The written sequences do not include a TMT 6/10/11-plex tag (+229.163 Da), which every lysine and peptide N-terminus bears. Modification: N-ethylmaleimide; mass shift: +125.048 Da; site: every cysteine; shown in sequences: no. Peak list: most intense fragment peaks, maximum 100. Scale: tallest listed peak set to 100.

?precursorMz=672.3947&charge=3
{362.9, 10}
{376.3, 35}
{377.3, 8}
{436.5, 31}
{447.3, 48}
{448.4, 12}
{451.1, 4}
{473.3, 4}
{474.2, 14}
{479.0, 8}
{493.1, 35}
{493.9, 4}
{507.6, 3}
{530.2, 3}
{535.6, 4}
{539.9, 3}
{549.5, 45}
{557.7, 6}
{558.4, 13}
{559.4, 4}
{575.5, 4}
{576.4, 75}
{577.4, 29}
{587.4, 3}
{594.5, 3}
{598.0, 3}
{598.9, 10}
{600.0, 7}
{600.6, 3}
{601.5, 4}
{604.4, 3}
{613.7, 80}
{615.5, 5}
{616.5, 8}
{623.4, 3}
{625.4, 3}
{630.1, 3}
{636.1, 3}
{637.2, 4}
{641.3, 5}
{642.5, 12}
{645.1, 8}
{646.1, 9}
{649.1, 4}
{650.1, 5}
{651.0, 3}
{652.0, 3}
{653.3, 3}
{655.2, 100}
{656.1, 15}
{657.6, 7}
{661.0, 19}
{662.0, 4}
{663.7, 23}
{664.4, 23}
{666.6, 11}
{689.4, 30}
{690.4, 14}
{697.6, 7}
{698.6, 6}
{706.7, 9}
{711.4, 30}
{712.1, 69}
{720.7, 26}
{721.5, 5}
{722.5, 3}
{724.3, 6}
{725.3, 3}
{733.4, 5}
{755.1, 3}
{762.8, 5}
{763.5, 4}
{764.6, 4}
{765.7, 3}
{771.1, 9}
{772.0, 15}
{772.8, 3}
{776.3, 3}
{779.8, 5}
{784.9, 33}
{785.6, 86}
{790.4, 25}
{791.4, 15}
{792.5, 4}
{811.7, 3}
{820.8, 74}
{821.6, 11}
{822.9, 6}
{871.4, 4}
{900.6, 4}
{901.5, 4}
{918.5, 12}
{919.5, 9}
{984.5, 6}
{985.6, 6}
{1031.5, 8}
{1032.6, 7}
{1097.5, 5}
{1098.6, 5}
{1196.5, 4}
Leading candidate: EDIHFILQTLEAK, 0.99
Formula: C87[13C]8H153N19[15N]2O26
Explained intensity: 55%
Bonds covered: 11 of 12
Species: Mus musculus
Precursor neutral mass: 2014.162 Da
Order taken from the database: E1-D2
Fragment assignments: 376.3 -> y1, 447.3 -> y2, 576.4 -> y3, 689.4 -> y4, 790.4 -> y5, 918.5 -> y6, 1031.5 -> y7, 474.2 -> b2, 587.4 -> b3, 724.3 -> b4, 362.9 -> b4++, 871.4 -> b5, 436.5 -> b5++, 984.5 -> b6, 493.1 -> b6++, 1097.5 -> b7, 549.5 -> b7++, 613.7 -> b8++, 663.7 -> b9++, 720.7 -> b10++, 784.9 -> b11++, 820.8 -> b12++, 558.4 -> y3-H2O, 711.4 -> b10-H2O++, 666.6 -> precursor-H2O+++, 377.3 -> y1 M+1, 448.4 -> y2 M+1, 577.4 -> y3 M+1, 690.4 -> y4 M+1, 725.3 -> b4 M+1, 791.4 -> y5 M+1, 919.5 -> y6 M+1

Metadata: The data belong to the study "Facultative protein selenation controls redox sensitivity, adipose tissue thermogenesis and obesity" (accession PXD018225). Species sampled: Mus musculus. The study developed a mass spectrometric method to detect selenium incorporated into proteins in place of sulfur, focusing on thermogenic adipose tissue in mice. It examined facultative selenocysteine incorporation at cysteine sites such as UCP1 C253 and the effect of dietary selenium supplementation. Proteins were proteolysed with trypsin. The measurements used LTQ Orbitrap Velos as the mass spectrometer and CID for fragmentation. Low-resolution MS/MS; allow 0.5 m/z on fragment masses.